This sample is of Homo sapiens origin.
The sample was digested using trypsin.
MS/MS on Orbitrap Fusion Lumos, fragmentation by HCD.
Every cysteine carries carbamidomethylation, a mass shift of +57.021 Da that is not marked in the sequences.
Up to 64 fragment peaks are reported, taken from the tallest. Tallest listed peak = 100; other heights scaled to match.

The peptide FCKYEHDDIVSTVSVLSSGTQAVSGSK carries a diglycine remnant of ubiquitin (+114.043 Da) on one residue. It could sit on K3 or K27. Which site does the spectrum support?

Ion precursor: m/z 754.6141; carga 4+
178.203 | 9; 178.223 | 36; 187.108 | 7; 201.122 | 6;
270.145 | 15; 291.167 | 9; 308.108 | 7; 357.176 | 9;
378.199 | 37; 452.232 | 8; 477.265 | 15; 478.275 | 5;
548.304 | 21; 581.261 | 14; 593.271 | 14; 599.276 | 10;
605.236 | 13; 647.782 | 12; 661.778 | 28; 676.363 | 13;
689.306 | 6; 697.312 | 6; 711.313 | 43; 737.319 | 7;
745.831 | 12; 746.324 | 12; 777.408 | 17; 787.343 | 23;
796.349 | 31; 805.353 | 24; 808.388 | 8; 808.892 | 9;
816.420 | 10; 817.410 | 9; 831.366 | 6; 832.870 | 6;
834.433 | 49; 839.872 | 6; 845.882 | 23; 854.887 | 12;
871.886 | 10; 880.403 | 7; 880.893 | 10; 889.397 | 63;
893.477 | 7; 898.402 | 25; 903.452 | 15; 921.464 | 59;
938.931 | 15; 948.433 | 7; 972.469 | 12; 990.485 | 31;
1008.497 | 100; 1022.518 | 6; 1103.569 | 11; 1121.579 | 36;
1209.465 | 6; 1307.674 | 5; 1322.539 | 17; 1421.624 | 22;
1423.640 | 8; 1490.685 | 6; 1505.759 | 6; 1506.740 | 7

K3 is the site: FCK[+114.0429]YEHDDIVSTVSVLSSGTQAVSGSK. A modification at K3 accounts for y9 at 834.433, y10 at 921.464 and y11 at 1008.497, whereas one at K27 does not.

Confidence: 99%
Interpreted peaks: int. VS at 187.108 | int. TV at 201.122 | y3 at 291.167 | b2 at 308.108 | y4 at 378.199 | y10-H2O++ at 452.232 | y5 at 477.265 | y6 at 548.304 | b14+++ at 599.276 | b8++ at 605.236 | b9++ at 661.778 | y7 at 676.363 | b10++ at 711.313 | y8 at 777.408 | b12-H2O++ at 796.349 | b12++ at 805.353 | y9-H2O at 816.420 | y9-NH3 at 817.410 | y9 at 834.433 | b13-H2O++ at 845.882 | b13++ at 854.887 | b14-H2O++ at 889.397 | b14++ at 898.402 | y25+++ at 903.452 | y10 at 921.464 | b15-H2O++ at 938.931 | y11-H2O at 990.485 | y11 at 1008.497 | y12-H2O at 1103.569 | y12 at 1121.579 | b8 at 1209.465 | y14 at 1307.674 | b9 at 1322.539 | b10 at 1421.624